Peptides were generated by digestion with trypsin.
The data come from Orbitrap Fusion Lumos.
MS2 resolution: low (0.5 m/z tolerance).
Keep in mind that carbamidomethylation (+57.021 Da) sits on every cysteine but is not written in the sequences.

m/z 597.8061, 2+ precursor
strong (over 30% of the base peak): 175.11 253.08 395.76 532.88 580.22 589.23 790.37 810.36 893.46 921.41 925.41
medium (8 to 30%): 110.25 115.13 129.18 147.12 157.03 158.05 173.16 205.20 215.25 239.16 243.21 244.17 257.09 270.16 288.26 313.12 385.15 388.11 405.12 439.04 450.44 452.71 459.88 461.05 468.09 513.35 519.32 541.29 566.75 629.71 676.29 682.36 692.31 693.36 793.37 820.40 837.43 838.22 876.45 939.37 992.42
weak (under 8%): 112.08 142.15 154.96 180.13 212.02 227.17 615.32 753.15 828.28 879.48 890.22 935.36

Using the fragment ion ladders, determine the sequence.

At charge 2+, a precursor m/z of 597.8061 gives a neutral mass of 1193.598 Da.

y ions, from the C-terminus, starting at water plus a proton (19.018):
y1 175.11: +156.09 = R
y3 405.12: +230.01 = possibly D + D, or E + T, or M + V
y4 519.32: +114.20 = N
y5 682.36: +163.04 = Y
y? 810.36: +128.00 = possibly K/Q, or A + G
y? 925.41: +115.05 = D
Spacing between the final y ion and MH+: 269.19 = possibly L/I + R

b ladder (N-terminus first), start = proton (1.007):
b2 270.16: +269.15 = possibly L/I + R
b3 385.15: +114.99 = D
b? 513.35: +128.20 = possibly K/Q, or A + G
b? 676.29: +162.94 = Y
b? 790.37: +114.08 = N
b? 921.41: +131.04 = M
From the final b ion to the whole peptide (MH+ minus water): 255.18 = possibly R + V

Joining the ladders at b 921.41 and y 175.11: 99.09 = V

These steps get as far as <269.15>D<128.20>YNMVR, leaving the gaps open.

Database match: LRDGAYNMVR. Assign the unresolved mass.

LR weighs 269.185, for the gap of 269.15.
GA weighs 128.059, for the gap of 128.20.
Calculated mass 1193.598 Da; observed 1193.598 Da.

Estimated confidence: 99%
Fragment assignments:
mz,ion
175.11,y1
405.12,y3
519.32,y4
682.36,y5
810.36,y7
925.41,y8
541.29,y9^2
270.16,b2
385.15,b3
513.35,b5
676.29,b6
790.37,b7
395.76,b7^2
921.41,b8
157.03,y1-18
793.37,y7-17
253.08,b2-17
257.09,b5^2 or y2-17